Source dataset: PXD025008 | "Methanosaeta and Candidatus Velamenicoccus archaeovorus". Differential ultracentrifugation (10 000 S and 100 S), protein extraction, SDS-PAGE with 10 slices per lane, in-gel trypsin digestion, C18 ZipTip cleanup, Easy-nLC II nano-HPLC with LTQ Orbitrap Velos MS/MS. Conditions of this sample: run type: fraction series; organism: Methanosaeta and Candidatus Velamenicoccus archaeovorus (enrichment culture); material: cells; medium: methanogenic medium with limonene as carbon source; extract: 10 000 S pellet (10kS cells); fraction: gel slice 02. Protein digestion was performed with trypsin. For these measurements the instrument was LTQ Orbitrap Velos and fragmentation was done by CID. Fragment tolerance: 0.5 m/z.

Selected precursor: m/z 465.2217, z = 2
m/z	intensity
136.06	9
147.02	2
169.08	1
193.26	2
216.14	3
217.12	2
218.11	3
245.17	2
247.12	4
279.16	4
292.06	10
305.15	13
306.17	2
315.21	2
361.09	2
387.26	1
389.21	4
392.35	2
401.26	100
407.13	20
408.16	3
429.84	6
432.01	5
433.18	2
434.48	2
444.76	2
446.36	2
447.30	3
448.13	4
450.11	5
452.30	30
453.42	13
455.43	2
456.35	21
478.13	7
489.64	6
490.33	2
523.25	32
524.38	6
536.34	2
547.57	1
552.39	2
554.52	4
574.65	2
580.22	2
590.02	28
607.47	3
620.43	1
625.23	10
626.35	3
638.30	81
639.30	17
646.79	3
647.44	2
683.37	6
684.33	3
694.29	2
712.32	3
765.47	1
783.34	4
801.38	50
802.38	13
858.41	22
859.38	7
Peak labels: 147.02 (y1+ +K), 218.11 (y2+ +A), 305.15 (y3+ +S), 452.30 (y4+ +F), 523.25 (y5+ +A), 638.30 (y6+ +D), 801.38 (y7+ +Y), 401.26 (y7++), 858.41 (y8+ +G), 429.84 (y8++), 292.06 (b3+ +AGY), 407.13 (b4+ +D), 478.13 (b5+ +A), 625.23 (b6+ +F), 712.32 (b7+ +S), 389.21 (b4-H2O+), 694.29 (b7-H2O+), 456.35 (precursor-H2O++), 136.06 (Imm-Y), 408.16 (b4+ isotope), 524.38 (y5+ isotope), 626.35 (b6+ isotope), 639.30 (y6+ isotope), 802.38 (y7+ isotope), 859.38 (y8+ isotope)
Likeliest peptide: AGYDAFSAK, high
Chemical formula: C42H60N10O14
Bond coverage: 8 of 8
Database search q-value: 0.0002
Order not shown by the fragments: none